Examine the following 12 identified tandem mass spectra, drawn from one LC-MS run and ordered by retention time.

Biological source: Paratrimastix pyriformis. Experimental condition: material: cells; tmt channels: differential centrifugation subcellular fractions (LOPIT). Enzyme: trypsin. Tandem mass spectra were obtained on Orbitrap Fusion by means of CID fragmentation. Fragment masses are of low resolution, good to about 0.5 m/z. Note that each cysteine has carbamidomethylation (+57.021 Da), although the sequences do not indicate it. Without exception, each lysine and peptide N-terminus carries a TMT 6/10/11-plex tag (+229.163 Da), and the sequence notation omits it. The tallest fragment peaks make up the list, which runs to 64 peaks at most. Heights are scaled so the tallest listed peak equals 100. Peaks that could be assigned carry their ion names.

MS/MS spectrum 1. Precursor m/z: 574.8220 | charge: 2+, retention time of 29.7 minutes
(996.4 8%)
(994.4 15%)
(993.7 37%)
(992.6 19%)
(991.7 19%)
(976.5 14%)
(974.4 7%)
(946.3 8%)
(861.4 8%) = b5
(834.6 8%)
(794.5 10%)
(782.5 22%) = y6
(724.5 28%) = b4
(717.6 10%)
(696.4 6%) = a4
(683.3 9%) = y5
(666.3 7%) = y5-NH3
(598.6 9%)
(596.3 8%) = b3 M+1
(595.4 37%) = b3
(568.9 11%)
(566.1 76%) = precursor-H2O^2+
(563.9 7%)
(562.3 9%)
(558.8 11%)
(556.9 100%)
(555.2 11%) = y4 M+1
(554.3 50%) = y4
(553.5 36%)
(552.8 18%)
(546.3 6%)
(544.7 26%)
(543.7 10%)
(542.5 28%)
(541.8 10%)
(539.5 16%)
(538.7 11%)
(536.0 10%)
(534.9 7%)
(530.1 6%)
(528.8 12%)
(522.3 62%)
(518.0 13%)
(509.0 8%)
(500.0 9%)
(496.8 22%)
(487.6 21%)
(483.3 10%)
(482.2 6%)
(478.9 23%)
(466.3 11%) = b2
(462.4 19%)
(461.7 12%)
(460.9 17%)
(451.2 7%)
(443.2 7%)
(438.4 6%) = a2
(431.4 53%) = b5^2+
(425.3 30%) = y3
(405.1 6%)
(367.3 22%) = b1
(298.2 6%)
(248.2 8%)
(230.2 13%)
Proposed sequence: HVEEHLR
How sure: 0.99
Next best: none in contention
Modified residues: only the fixed ones; Precursor error: -0.6 ppm; Backbone bonds with an ion: 5 of 6; Measured neutral mass: 1147.629 Da; Order taken from the database: L6-R7

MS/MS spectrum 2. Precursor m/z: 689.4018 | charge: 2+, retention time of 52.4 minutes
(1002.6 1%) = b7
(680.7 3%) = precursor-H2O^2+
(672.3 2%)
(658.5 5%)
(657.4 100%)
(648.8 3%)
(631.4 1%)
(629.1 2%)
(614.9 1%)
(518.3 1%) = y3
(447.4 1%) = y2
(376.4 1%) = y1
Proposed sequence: M[Oxidation]QNQLAAK
How sure: 0.90
Next best: none in contention
Modified residues: oxidation on M1; Precursor error: +2.8 ppm; Backbone bonds with an ion: 3 of 7; Measured neutral mass: 1376.789 Da; Order taken from the database: M1-L5

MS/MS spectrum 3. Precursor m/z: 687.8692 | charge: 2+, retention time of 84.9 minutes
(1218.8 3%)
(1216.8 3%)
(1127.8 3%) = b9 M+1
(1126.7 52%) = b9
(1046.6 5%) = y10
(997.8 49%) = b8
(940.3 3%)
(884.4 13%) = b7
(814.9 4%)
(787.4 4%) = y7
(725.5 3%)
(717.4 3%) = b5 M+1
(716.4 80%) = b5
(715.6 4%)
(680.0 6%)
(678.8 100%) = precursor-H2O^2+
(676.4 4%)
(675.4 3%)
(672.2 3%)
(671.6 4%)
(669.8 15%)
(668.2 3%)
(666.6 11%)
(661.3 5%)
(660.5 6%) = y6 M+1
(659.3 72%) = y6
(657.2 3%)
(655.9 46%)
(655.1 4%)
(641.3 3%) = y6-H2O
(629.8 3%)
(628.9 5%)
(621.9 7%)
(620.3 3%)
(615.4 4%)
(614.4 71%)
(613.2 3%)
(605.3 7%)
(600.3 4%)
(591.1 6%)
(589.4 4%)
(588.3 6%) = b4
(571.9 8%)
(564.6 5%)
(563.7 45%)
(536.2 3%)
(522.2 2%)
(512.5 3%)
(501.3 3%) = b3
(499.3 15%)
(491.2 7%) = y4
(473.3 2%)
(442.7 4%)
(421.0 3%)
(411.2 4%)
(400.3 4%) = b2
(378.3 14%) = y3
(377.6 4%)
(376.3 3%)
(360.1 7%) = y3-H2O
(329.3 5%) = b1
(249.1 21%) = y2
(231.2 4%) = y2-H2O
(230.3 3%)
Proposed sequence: VATSQPALETE
How sure: 0.99
Next best: none in contention
Modified residues: only the fixed ones; Precursor error: -0.2 ppm; Backbone bonds with an ion: 8 of 10; Measured neutral mass: 1373.724 Da; Order taken from the database: P6-A7, T10-E11

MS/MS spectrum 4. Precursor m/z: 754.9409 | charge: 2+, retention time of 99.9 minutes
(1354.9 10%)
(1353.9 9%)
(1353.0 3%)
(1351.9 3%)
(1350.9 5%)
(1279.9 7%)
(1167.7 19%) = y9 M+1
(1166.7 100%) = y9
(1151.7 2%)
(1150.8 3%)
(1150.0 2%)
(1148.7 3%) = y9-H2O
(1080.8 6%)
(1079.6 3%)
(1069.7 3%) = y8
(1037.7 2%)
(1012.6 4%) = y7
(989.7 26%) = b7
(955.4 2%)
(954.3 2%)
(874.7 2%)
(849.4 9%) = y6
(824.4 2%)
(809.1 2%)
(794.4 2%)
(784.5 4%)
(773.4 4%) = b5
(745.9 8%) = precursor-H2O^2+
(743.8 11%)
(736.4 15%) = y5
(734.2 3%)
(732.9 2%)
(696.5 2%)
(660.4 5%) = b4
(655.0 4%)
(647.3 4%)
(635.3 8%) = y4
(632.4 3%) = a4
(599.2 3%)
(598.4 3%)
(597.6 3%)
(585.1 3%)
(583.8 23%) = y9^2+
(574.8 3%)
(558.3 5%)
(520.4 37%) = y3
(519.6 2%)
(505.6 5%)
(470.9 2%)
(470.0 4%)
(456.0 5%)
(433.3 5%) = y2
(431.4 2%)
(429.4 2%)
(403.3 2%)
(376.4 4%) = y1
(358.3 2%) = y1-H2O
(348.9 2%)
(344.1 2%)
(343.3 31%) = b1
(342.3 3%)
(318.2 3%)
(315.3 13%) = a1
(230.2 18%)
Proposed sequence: LPGYLTDSGK
How sure: 0.99
Next best: none in contention
Modified residues: only the fixed ones; Precursor error: +1.4 ppm; Backbone bonds with an ion: 9 of 9; Measured neutral mass: 1507.867 Da; Order taken from the database: none

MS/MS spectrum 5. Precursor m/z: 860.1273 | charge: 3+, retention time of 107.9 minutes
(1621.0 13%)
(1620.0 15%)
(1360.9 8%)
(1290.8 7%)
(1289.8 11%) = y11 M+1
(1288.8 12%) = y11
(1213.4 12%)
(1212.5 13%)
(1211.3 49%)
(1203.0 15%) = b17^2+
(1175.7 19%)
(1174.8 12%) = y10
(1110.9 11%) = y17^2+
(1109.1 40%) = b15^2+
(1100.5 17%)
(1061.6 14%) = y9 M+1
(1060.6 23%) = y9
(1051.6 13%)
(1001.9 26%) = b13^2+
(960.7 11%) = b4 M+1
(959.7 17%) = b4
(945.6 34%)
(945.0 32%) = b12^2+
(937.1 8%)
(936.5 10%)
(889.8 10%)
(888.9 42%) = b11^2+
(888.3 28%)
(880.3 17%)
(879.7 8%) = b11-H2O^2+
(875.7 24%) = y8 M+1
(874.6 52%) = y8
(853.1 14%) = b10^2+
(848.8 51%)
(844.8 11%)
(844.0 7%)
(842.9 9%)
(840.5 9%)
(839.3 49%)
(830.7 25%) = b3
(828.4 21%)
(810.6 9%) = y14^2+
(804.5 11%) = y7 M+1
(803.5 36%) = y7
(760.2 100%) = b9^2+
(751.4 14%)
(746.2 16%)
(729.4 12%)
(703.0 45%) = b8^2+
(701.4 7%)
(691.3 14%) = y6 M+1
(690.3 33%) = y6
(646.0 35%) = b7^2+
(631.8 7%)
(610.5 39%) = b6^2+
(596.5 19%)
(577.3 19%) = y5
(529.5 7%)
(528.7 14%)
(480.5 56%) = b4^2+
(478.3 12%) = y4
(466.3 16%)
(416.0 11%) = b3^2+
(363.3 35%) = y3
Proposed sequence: EKNEPYANNWAILVDTSR
How sure: 0.99
Next best: none in contention
Modified residues: only the fixed ones; Precursor error: +0.3 ppm; Backbone bonds with an ion: 14 of 17; Measured neutral mass: 2577.360 Da; Order taken from the database: K2-N3, P5-Y6, T16-S17

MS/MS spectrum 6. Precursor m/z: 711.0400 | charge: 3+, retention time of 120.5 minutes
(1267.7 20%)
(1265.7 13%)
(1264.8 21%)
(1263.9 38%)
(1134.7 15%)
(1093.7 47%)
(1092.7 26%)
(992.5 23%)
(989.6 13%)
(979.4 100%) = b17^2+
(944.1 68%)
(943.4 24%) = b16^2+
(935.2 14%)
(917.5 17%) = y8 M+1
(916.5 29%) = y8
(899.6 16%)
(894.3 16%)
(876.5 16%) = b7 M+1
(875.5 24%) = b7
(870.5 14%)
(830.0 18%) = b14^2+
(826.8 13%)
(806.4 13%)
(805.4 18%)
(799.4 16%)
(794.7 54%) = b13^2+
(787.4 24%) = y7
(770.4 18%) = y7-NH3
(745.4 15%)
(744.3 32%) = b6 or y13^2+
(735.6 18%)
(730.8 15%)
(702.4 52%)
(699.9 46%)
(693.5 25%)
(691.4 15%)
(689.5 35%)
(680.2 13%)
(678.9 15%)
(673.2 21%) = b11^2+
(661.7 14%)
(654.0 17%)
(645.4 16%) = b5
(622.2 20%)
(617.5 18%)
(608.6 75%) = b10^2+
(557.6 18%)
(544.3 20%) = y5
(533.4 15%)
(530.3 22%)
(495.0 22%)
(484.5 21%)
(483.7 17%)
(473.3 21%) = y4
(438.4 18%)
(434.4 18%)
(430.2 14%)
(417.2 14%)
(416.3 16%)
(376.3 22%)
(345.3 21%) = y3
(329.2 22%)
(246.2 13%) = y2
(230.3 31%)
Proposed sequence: SDVGGVMLNIENEAQVAR
How sure: 0.90
Next best: none in contention
Modified residues: only the fixed ones; Precursor error: +1.9 ppm; Backbone bonds with an ion: 9 of 17; Measured neutral mass: 2130.098 Da; Order taken from the database: S1-G5, V6-M7, L8-I10, N12-E13

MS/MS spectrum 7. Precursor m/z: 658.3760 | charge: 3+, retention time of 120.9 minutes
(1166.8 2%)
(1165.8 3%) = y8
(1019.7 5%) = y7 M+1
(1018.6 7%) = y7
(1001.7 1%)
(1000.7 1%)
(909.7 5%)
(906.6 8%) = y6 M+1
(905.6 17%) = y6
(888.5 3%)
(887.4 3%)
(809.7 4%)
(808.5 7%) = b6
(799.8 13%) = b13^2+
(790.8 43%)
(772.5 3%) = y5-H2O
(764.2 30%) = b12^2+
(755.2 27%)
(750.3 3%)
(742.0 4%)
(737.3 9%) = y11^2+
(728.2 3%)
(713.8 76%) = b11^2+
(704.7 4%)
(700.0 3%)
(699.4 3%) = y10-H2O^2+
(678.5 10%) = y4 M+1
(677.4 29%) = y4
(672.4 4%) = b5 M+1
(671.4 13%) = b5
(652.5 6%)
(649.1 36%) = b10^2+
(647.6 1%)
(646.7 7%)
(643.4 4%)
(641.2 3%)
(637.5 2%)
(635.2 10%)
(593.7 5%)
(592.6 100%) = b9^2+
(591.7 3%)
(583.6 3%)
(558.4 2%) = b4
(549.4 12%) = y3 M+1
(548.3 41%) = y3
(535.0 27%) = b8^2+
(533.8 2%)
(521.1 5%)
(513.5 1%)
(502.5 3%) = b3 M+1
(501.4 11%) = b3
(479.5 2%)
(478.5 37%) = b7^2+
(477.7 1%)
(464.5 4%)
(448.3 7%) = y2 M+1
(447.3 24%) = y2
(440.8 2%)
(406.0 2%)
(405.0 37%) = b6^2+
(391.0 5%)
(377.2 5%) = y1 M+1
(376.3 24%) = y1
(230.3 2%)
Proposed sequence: VGDGLHFLDLETAK
How sure: 0.99
Next best: none in contention
Modified residues: only the fixed ones; Precursor error: +1.3 ppm; Backbone bonds with an ion: 11 of 13; Measured neutral mass: 1972.106 Da; Order taken from the database: V1-D3

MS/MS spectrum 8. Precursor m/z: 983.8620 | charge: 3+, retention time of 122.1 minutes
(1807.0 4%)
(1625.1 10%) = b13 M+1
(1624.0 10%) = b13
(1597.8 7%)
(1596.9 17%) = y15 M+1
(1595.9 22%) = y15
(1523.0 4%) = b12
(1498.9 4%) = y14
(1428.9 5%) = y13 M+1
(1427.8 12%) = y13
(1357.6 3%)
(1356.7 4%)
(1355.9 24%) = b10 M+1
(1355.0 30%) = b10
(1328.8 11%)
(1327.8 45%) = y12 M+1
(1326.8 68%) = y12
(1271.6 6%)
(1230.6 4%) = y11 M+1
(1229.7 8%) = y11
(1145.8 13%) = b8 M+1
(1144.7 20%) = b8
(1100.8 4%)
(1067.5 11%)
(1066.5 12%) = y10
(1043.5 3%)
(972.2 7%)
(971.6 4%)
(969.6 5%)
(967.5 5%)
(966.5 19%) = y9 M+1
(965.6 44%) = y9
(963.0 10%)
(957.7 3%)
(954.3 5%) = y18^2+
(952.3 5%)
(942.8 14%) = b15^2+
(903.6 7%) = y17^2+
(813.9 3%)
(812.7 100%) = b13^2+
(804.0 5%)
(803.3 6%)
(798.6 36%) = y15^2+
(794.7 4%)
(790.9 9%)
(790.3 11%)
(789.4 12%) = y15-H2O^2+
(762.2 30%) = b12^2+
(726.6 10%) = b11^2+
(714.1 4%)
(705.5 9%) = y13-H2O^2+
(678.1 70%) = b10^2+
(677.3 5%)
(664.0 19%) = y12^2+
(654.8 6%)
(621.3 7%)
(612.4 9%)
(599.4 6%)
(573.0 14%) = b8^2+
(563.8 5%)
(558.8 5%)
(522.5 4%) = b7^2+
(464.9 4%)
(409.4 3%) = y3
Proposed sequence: RPFVNLSTPLPATPYTPSSGVESFR
How sure: 0.90
Next best: none in contention
Modified residues: only the fixed ones; Precursor error: +1.4 ppm; Backbone bonds with an ion: 10 of 24; Measured neutral mass: 2948.564 Da; Order taken from the database: R1-S7, P9-L10, P17-E22, S23-R25

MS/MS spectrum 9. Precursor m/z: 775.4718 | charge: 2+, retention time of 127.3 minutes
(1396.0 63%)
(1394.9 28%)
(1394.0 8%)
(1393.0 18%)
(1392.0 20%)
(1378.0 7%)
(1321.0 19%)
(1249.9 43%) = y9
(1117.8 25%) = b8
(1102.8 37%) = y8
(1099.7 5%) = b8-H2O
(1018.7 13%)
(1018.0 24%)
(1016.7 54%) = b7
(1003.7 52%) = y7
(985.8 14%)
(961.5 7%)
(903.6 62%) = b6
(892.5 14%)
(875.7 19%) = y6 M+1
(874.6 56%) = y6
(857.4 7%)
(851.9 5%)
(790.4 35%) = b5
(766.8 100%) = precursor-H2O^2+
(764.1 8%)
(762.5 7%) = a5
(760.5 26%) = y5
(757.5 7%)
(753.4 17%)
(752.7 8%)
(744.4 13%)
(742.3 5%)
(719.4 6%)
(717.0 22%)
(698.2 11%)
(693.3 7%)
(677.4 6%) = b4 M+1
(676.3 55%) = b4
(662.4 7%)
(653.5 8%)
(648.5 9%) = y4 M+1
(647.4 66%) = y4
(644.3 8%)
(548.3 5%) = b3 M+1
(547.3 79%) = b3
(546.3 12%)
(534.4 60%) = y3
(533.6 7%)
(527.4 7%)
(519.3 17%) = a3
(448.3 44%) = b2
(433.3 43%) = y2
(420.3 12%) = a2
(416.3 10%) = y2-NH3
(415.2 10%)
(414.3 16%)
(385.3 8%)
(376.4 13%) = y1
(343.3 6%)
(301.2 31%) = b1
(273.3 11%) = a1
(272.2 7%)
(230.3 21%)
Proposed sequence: AFVENLLTGK
How sure: 0.99
Next best: none in contention
Modified residues: only the fixed ones; Precursor error: +0.6 ppm; Backbone bonds with an ion: 9 of 9; Measured neutral mass: 1548.929 Da; Order taken from the database: none

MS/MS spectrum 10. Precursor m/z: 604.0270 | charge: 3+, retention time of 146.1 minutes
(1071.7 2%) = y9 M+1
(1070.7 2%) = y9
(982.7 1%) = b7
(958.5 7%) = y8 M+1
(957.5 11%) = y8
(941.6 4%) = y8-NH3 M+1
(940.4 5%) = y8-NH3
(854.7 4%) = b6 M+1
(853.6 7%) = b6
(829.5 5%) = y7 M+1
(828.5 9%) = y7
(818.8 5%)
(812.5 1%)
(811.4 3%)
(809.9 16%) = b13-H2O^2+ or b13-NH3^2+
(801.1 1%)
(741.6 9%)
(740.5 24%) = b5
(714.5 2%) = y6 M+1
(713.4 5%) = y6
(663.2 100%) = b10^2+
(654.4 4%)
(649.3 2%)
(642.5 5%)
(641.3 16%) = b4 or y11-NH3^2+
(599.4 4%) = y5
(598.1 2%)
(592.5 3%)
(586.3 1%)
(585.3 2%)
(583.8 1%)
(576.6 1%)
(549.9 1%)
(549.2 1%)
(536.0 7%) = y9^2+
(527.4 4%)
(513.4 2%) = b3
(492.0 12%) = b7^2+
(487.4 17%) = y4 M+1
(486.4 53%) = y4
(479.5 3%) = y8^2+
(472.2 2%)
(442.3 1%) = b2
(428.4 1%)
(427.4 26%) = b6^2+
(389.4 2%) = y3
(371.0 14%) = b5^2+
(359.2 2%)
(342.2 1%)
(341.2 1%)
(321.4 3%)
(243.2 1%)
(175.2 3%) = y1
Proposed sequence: VLAQVIEDNLPTIR
How sure: 0.99
Next best: none in contention
Modified residues: only the fixed ones; Precursor error: +1.6 ppm; Backbone bonds with an ion: 10 of 13; Measured neutral mass: 1809.059 Da; Order taken from the database: V1-L2, Q4-V5, T12-I13

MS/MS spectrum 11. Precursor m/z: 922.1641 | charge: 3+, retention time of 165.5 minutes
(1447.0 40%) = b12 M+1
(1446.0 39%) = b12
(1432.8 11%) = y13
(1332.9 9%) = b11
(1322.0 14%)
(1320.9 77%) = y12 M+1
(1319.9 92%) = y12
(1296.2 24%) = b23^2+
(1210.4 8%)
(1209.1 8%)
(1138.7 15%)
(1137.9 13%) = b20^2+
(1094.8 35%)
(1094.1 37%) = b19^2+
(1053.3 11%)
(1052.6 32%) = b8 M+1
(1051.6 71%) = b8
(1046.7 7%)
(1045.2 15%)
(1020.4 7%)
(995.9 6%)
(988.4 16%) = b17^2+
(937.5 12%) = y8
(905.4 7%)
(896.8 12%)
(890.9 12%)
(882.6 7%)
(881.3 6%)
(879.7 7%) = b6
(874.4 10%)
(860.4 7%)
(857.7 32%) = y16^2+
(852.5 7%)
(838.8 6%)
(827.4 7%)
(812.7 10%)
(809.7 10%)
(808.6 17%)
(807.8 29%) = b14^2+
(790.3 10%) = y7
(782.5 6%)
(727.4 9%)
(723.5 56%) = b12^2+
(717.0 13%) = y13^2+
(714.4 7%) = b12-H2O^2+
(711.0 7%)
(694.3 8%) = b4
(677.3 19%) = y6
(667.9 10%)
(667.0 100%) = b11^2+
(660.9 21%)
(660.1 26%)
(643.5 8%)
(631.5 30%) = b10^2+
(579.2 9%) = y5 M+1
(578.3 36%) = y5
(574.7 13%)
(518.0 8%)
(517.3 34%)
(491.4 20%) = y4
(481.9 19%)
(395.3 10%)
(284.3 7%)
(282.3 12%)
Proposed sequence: FM[Oxidation]VAGQTAPLAIPADVFLVSCGVR
How sure: 0.90
Next best: none in contention
Modified residues: oxidation on M2; Precursor error: +1.8 ppm; Backbone bonds with an ion: 13 of 23; Measured neutral mass: 2763.470 Da; Order taken from the database: F1-A4, G5-Q6, T7-A8, P9-L10, P13-A14, D15-V16, C21-V23

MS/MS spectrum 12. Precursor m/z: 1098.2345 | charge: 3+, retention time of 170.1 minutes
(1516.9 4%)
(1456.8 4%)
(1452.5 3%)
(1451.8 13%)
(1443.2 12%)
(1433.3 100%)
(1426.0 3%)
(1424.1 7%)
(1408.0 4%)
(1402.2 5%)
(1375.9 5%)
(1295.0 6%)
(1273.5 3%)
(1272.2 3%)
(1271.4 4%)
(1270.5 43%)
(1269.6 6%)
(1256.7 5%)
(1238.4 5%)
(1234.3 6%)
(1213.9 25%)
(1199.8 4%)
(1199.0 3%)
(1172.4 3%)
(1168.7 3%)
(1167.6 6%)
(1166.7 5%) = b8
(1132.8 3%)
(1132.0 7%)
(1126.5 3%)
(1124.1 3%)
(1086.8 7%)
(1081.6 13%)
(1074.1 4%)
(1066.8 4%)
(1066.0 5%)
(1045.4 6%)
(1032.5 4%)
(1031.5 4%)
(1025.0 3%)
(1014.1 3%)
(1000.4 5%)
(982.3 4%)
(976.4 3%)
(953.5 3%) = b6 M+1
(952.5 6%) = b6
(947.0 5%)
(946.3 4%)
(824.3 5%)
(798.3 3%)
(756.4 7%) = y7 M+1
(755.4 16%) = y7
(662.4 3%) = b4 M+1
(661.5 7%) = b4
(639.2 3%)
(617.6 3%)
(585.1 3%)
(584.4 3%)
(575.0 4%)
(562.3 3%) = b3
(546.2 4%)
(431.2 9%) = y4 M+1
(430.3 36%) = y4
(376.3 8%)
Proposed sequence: SMNVYQLTQIGSLLMTDHYIPLDPASR
How sure: 0.90
Next best: none in contention
Modified residues: only the fixed ones; Precursor error: -0.5 ppm; Backbone bonds with an ion: 6 of 26; Measured neutral mass: 3291.682 Da; Order taken from the database: S1-N3, Y5-Q6, L7-T8, Q9-I20, P21-D23, P24-R27